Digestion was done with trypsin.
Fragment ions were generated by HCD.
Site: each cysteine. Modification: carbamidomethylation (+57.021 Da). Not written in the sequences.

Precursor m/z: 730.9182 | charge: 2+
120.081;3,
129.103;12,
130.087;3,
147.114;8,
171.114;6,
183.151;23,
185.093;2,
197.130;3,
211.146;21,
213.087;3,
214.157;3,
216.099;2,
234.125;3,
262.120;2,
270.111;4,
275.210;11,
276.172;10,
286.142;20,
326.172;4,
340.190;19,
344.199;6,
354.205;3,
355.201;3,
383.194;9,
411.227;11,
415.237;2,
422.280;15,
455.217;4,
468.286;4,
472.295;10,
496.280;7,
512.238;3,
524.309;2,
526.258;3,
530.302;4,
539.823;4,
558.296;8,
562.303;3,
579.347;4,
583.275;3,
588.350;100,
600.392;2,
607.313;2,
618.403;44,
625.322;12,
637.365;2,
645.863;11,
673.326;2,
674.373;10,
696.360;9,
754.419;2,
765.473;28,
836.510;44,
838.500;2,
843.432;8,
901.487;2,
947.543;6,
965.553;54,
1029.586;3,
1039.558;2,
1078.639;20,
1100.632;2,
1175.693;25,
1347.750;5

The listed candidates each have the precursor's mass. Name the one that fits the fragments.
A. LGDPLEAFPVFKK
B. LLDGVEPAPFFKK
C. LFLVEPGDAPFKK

LGDPLEAFPVFKK, listed as A. How many b and y ions match? 22 for A, 6 for B and 6 for C.

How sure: 99%
Fragment assignments:
| m/z | ion |
|---|---|
| 120.08 | imm F |
| 129.10 | y1-H2O |
| 130.09 | y1-NH3 |
| 147.11 | y1 |
| 171.11 | b2 |
| 183.15 | int PL-CO |
| 185.09 | int DP-CO |
| 197.13 | int PV |
| 211.15 | int PL |
| 213.09 | int DP |
| 270.11 | int GDP |
| 275.21 | y2 |
| 276.17 | int FK |
| 286.14 | b3 |
| 326.17 | int DPL |
| 340.19 | int PLE |
| 344.20 | int FPV |
| 355.20 | a4 |
| 383.19 | b4 |
| 411.23 | int PLEA |
| 415.24 | int AFPV |
| 422.28 | y3 |
| 455.22 | int DPLE |
| 468.29 | a5 |
| 472.30 | int PVFK |
| 496.28 | b5 |
| 539.82 | y9(2+) |
| 558.30 | int PLEAF |
| 579.35 | y10-H2O(2+) |
| 588.35 | y10(2+) |
| 607.31 | b6-H2O |
| 618.40 | y5 |
| 625.32 | b6 |
| 645.86 | y11(2+) |
| 674.37 | y12(2+) |
| 696.36 | b7 |
| 765.47 | y6 |
| 836.51 | y7 |
| 843.43 | b8 |
| 947.54 | y8-H2O |
| 965.55 | y8 |
| 1039.56 | b10 |
| 1078.64 | y9 |
| 1175.69 | y10 |
| 1347.75 | y12 |